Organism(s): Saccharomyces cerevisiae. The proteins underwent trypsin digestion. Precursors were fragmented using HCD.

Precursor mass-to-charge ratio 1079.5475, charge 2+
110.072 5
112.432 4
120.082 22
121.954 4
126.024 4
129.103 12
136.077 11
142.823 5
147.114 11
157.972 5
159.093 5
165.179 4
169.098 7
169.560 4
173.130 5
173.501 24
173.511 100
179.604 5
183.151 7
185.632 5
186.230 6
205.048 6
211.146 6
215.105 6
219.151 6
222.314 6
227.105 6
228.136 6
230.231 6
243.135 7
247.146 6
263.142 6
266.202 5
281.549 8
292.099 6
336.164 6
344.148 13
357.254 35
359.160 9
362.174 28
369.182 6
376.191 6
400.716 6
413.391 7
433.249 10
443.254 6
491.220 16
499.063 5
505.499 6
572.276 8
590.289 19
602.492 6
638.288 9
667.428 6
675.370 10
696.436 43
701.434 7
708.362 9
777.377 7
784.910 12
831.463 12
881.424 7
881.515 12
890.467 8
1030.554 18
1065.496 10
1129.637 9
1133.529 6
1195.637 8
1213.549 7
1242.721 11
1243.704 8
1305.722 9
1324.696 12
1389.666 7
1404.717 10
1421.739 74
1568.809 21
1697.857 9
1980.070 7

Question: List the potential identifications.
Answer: FVDVEFPEENAGQPEIPLK
Match confidence: firm, 99%
Also possible: n/a

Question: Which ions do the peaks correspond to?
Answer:
147.114  y1
357.254  y3
696.436  y6
881.515  y8
1195.637  y11
1324.696  y12
1421.739  y13
1568.809  y14
784.910  y14++
1697.857  y15
247.146  b2
362.174  b3
590.289  b5
129.103  y1-H2O
1404.717  y13-NH3
572.276  b5-H2O
219.151  a2
344.148  int DVE
376.191  int VEF
491.220  int DVEF
120.082  imm. F

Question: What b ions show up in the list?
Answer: b2, b3 and b5.

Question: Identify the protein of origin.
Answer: Glutamine--fructose-6-phosphate aminotransferase [isomerizing] (GFA1, P14742), residues 215 to 233.

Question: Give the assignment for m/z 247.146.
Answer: The peak at m/z 247.146 is b2: the first 2 residues (FV), charge 1+.

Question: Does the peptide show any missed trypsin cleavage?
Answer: The peptide contains none.